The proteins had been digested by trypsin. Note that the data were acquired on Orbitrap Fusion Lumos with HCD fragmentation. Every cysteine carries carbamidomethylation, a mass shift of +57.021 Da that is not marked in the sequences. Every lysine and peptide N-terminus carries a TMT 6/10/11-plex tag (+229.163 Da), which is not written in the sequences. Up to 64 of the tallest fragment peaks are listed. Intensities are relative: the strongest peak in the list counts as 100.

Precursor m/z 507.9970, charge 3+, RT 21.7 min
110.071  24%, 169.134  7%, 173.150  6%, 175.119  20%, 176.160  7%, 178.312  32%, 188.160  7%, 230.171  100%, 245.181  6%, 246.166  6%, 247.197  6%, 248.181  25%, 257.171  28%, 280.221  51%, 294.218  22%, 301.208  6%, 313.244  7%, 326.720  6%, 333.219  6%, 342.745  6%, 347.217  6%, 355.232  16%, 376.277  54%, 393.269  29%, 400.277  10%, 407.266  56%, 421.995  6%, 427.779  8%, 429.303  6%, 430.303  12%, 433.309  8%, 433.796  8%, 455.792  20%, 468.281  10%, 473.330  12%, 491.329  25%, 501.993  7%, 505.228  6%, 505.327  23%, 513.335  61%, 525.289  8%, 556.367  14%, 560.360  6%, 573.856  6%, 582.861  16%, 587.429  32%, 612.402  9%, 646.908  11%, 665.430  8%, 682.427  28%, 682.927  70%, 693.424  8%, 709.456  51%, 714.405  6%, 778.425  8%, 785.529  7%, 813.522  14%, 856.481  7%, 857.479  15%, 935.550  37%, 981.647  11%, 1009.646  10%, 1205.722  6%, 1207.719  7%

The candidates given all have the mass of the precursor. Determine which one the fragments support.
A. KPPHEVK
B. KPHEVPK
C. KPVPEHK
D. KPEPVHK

It's D: KPEPVHK. b and y ions matched to peaks: 7 for A, 8 for B, 11 for C and 17 for D.

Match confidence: almost certain
Ion assignments:
m/z 110.071: imm(H)
m/z 230.171: cleaved tag
m/z 257.171: y2^2+
m/z 294.218: b1^2+
m/z 342.745: b2^2+
m/z 355.232: y4^2+
m/z 376.277: y1
m/z 407.266: b3^2+
m/z 455.792: b4^2+
m/z 468.281: y6^2+
m/z 501.993: prec-18^3+
m/z 505.327: b5^2+
m/z 513.335: y2
m/z 573.856: b6^2+
m/z 587.429: b1
m/z 612.402: y3
m/z 709.456: y4
m/z 785.529: a3
m/z 813.522: b3
m/z 935.550: y6
m/z 981.647: a5
m/z 1009.646: b5